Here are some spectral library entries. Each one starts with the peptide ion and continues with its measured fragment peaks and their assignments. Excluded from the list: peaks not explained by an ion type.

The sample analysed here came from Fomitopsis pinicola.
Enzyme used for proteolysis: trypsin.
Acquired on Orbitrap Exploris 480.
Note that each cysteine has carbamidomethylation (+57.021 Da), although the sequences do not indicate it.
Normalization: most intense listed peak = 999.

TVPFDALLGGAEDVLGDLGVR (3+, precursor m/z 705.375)
120.081 214 imm. F
171.114 82 LG internal
173.129 625 a2
175.119 214 y1
201.086 70 AE internal
201.124 127 b2
331.211 109 y3
360.156 219 PFD internal
444.292 392 y4
544.278 235 PFDAL internal
559.316 129 y5
616.340 999 y6
657.360 173 PFDALL internal
729.427 633 y7
828.503 112 y8
943.516 247 y9
1072.569 116 y10
1257.639 154 y13
Chance of being right: 99%

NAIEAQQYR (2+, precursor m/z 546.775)
158.093 664 a2
175.119 219 y1
186.087 615 b2
243.135 127 IE internal
299.173 294 b3
665.332 533 y5
776.367 110 y6-H2O
794.375 999 y6
907.461 588 y7
Chance of being right: 99%